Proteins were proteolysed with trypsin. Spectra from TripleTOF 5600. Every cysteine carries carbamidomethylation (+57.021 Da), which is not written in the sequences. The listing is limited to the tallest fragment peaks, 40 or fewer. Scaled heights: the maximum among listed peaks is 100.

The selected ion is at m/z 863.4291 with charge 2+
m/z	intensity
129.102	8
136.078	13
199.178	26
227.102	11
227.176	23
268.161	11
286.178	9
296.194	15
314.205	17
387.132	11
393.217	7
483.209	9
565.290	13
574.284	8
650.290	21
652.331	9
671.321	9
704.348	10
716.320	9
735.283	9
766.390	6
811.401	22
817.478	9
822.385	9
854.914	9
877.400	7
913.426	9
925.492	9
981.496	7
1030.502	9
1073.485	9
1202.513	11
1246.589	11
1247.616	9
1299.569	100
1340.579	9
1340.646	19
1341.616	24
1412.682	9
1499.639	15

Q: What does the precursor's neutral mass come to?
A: The calculation (m/z − 1.00728) × 2 returns 1724.844 Da.

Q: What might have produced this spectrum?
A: IISLPECFNSPYGTK - 99%

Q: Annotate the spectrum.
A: y1-18 at 129.102, immonium Y at 136.078, a2 at 199.178, internal-PE at 227.102, b2 at 227.176, b3-18 at 296.194, b3 at 314.205, internal-PEC at 387.132, y5 at 565.290, y11^2 at 650.290, y6 at 652.331, internal-PECFNS at 735.283, parent-17^2 at 854.914, y8 at 913.426, y9 at 1073.485, y10 at 1202.513, y11 at 1299.569